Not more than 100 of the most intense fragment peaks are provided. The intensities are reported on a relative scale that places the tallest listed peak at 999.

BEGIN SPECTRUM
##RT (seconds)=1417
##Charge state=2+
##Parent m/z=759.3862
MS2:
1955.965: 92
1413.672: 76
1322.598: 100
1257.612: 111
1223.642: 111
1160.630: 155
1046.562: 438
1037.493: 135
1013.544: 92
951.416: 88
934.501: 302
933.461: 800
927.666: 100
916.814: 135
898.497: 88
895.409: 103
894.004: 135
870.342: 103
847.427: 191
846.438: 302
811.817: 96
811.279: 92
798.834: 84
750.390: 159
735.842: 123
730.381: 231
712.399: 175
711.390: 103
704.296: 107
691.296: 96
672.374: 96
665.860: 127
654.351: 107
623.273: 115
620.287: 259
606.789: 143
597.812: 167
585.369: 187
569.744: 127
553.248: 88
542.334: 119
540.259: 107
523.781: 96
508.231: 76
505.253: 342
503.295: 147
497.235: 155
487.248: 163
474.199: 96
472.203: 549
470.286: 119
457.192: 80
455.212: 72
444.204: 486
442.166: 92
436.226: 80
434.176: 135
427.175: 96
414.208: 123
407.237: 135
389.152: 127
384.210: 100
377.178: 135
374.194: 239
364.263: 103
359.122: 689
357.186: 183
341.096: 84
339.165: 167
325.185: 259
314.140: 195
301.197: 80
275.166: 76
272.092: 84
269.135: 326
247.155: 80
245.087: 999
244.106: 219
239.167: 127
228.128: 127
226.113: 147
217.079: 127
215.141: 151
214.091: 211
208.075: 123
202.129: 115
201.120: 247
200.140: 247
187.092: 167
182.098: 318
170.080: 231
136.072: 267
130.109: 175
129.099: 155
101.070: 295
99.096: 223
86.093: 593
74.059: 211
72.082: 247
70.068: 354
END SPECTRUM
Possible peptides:
1) DENLLSLIDKDDK, almost certain, 99%
Modifications: none; Molecular formula: C64H108N16O26; Error: -2.8 ppm; Source protein: Dynein beta chain, ciliary (LOC411894, A0A7M7IJG5); Location: 808-820; Species: Apis mellifera; Measured neutral mass: 1516.758 Da; Residues the ladder does not order: D1-N3, D11-K13
Assigned peaks:
mz,ion
933.461,y8
359.122,b3
472.203,b4
444.204,a4
1046.562,y9
505.253,y4
846.438,y7
620.287,y5
847.427,y7 13C
487.248,y4-H2O
750.390,p-H2O^2+
129.099,y1-H2O
377.178,y3
217.079,a2
523.781,y9^2+
1013.544,b9
898.497,b8
341.096,b3-H2O

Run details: The biological source of the sample is Apis mellifera. Semen from mature males pooled, sperm pelleted by repeated centrifugation in Hayes solution; trypsin digestion; MudPIT: strong cation exchange then C18 reverse-phase HPLC on Agilent QTOF; 2D PAGE spots on C18 with Agilent ion trap. Sample details: material: sperm; time: adult male, 2-3 weeks after emergence; method: MudPIT, strong cation exchange then C18, Agilent QTOF. The digesting enzyme was trypsin.